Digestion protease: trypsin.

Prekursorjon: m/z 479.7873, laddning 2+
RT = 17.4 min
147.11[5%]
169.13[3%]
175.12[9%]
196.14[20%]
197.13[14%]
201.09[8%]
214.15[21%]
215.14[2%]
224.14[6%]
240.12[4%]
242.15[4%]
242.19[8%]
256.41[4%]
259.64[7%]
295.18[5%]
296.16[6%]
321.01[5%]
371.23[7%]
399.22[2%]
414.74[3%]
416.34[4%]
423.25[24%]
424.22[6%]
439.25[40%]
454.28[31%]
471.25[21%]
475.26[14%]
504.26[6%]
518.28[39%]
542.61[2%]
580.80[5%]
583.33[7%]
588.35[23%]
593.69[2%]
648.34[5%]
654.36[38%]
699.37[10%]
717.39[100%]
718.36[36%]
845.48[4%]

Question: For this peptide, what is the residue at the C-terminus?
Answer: R, that is, arginine.

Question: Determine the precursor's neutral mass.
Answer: M = (m/z − 1.00728) × 2 = 957.560 Da.

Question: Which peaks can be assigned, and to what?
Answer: 175.12: y1; 242.19: b2; 371.23: b3; 414.74: y7-NH3 2+; 423.25: y7 2+; 475.26: y4; 588.35: y5; 699.37: y6-H2O; 717.39: y6; 845.48: y7

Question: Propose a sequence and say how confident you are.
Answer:
* LKELSNVR [secure]

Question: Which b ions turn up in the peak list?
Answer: b2 and b3.

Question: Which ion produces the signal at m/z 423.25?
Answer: It is y7 2+ at m/z 423.25: the last 7 residues (KELSNVR), charge 2+.